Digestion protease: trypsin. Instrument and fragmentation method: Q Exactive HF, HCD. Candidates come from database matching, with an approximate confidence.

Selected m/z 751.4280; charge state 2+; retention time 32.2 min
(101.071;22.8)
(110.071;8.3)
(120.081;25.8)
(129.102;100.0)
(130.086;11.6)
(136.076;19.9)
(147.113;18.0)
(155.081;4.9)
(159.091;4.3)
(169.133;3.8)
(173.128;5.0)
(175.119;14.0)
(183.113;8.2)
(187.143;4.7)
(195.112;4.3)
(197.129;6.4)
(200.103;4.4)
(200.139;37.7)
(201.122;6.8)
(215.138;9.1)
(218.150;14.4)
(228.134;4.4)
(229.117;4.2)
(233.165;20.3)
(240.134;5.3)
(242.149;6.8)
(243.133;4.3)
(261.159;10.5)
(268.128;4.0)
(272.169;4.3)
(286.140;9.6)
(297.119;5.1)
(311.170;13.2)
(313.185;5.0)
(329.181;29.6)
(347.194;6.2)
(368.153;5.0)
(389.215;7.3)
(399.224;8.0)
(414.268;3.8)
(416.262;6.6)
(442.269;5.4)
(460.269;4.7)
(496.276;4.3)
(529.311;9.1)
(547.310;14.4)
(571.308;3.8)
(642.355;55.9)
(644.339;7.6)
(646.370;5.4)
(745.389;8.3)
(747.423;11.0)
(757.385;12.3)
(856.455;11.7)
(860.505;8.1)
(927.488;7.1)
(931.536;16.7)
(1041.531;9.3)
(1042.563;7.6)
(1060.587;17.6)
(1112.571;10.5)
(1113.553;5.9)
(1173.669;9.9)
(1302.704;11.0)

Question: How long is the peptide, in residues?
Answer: Peptide length = 14 residues.

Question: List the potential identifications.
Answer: AKEIDALTLSIEAK (0.99)

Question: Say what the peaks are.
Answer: y1 +K = 147.113 | y2 +A = 218.150 | y3 +E = 347.194 | y4 +I = 460.269 | y5 +S = 547.310 | y10 = 1060.587 | y11 +I = 1173.669 | y12 +E = 1302.704 | b2 +AK = 200.139 | b3 +E = 329.181 | b4 +I = 442.269 | b10 = 1042.563 | y1-H2O = 129.102 | y1-NH3 = 130.086 | y2-NH3 = 201.122 | b2-NH3 = 183.113 | b3-H2O = 311.170 | a4 = 414.268

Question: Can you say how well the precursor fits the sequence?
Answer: Expected m/z 751.4272; deviation +1.0 ppm.